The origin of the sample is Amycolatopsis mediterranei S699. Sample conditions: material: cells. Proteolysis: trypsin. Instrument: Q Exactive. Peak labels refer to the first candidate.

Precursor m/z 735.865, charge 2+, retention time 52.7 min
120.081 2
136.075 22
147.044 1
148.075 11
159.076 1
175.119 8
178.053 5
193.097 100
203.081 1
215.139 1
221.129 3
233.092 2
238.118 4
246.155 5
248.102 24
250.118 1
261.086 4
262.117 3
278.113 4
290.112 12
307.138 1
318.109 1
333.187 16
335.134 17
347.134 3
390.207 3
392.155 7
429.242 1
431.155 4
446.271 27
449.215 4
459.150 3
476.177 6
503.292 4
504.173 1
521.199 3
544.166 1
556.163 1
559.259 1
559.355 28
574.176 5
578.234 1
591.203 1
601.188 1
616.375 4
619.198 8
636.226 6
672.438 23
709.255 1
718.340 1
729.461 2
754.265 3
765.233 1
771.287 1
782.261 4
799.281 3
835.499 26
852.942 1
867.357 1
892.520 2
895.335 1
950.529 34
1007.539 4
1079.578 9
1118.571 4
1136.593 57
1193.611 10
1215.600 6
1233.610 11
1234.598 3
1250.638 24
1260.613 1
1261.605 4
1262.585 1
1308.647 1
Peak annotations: {"y1+ +R": 175.119, "y2+ +A": 246.155, "y3+ +S": 333.187, "y4+ +L": 446.271, "y5+ +I": 559.355, "y6+ +L": 672.438, "y7+ +Y": 835.499, "y8+ +D": 950.529, "y9+ +E": 1079.578, "y10+ +G": 1136.593, "y11+ +N": 1250.638, "b2+ +[Carbamidomethyl]-YN": 335.134, "b3+ +G": 392.155, "b4+ +E": 521.199, "b5+ +D": 636.226, "b6+ +Y": 799.281, "y4-NH3+": 429.242, "y10-H2O+": 1118.571, "y11-NH3+": 1233.610, "b2-NH3+": 318.109, "b4-NH3+": 504.173, "b5-NH3+": 619.198, "b6-NH3+": 782.261, "a1+": 193.097, "a2+": 307.138, "internal SA": 159.076, "immonium Y": 136.075}
Proposed peptide: [Carbamidomethyl]-YNGEDYLILSAR
Match confidence: 30%
Also possible: another sequence or form 70%
Precursor neutral mass: 1469.715 Da